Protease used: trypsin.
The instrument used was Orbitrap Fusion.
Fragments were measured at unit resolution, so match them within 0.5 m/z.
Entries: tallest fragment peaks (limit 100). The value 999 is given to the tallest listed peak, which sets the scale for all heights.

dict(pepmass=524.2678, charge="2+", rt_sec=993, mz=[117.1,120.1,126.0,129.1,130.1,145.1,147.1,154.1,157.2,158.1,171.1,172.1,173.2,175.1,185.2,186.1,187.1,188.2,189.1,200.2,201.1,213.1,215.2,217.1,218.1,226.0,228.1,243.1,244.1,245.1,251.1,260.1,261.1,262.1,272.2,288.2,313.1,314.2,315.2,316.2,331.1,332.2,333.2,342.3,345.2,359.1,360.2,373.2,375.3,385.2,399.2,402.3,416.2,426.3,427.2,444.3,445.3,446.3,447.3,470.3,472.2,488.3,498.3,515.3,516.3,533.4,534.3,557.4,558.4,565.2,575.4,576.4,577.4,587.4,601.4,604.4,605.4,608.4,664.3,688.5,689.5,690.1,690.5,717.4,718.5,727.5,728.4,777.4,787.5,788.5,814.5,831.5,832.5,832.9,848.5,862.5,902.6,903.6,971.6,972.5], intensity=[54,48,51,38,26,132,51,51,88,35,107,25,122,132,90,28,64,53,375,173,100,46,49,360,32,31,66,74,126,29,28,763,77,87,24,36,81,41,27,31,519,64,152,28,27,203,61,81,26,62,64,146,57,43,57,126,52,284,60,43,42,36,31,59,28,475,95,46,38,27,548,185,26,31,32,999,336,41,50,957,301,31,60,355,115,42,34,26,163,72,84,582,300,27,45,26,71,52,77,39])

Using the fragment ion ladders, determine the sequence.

The precursor ion at m/z 524.2678 carries charge 2+, so its neutral mass is 1046.521 Da.

Series: y; read from: C-terminus; start: water plus a proton (19.018):
y1 175.1: +156.1 = R
y2 288.2: +113.1 = L/I
y3 402.3: +114.1 = N
y4 533.4: +131.1 = M
y5 604.4: +71.0 = A
y6 717.4: +113.0 = L/I
y7 831.5: +114.1 = N
Spacing between the final y ion and MH+: 216.0 = a gap that fits D + T, or E + S (order open)

b series, read from the N-terminus, beginning at a proton (1.007):
b2 217.1: +216.1 = a gap that fits D + T, or E + S (order open)
b3 331.1: +114.0 = N
b4 444.3: +113.2 = L/I

From these steps alone: [gap 216.1]NLAMNLR. L is written for L/I.

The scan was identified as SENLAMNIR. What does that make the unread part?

SE accounts for the 216.1 gap (calc. 216.075).
The peptide's calculated mass is 1046.518 Da.

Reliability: 99%
Ion assignments:
175.1	y1
288.2	y2
402.3	y3
533.4	y4
604.4	y5
717.4	y6
831.5	y7
217.1	b2
331.1	b3
444.3	b4
157.2	y1-H2O
385.2	y3-NH3
587.4	y5-NH3
814.5	y7-NH3
313.1	b3-H2O
426.3	b4-H2O
427.2	b4-NH3
498.3	b5-NH3
189.1	a2
445.3	b4 13C
534.3	y4 13C
605.4	y5 13C
718.5	y6 13C
832.5	y7 13C